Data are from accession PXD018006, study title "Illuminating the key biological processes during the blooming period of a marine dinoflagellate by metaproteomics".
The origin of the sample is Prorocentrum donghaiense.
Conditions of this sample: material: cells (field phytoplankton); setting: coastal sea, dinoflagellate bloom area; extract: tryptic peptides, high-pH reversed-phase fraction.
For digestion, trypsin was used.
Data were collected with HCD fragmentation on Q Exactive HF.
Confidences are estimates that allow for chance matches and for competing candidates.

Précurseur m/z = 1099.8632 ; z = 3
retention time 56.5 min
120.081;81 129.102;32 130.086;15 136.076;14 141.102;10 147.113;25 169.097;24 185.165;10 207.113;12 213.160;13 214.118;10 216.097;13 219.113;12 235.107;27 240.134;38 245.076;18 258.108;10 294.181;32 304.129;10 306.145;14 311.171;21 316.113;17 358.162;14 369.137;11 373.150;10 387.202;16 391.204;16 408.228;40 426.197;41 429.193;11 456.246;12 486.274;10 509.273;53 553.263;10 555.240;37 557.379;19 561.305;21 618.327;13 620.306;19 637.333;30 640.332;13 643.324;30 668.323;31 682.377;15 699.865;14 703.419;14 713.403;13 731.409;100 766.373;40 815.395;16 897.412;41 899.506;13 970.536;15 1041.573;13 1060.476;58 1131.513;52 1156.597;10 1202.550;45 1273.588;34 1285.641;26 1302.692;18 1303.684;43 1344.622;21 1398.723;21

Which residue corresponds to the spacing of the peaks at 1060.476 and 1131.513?
Observed 71.037, residue mass 71.037, matched to alanine (A).

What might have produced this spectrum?
KFDGLGLPAAADEIFSSSFAAAAYMEQTNFK
How sure: confident

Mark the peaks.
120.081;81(imm. F) 129.102;32(y_1-H2O) 130.086;15(y_1-NH3) 136.076;14(imm. Y) 141.102;10(internal PA-CO) 147.113;25(y_1) 169.097;24(internal PA) 185.165;10(?) 207.113;12(internal FS-CO) 213.160;13(?) 214.118;10(internal AAA) 216.097;13(b_4-NH3++) 219.113;12(internal FA) 235.107;27(internal FS) 240.134;38(internal PAA) 245.076;18(internal DE) 258.108;10(internal EQ) 294.181;32(y_2) 304.129;10(?) 306.145;14(internal SFA) 311.171;21(internal PAAA) 316.113;17(internal ADE) 358.162;14(internal DEI) 369.137;11(?) 373.150;10(?) 387.202;16(?) 391.204;16(?) 408.228;40(y_3) 426.197;41(internal PAAAD) 429.193;11(?) 456.246;12(?) 486.274;10(?) 509.273;53(y_4) 553.263;10(?) 555.240;37(internal PAAADE) 557.379;19(?) 561.305;21(b_5) 618.327;13(b_6) 620.306;19(y_5-NH3) 637.333;30(y_5) 640.332;13(?) 643.324;30(b_13++) 668.323;31(?) 682.377;15(?) 699.865;14(b_14++) 703.419;14(?) 713.403;13(b_7-H2O) 731.409;100(b_7) 766.373;40(y_6) 815.395;16(?) 897.412;41(y_7) 899.506;13(b_9) 970.536;15(b_10) 1041.573;13(b_11) 1060.476;58(y_8) 1131.513;52(y_9) 1156.597;10(b_12) 1202.550;45(y_10) 1273.588;34(y_11) 1285.641;26(b_13) 1302.692;18(?) 1303.684;43(?) 1344.622;21(y_12) 1398.723;21(b_14)

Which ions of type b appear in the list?
b5, b6, b7, b9, b10, b11, b12, b13 and b14.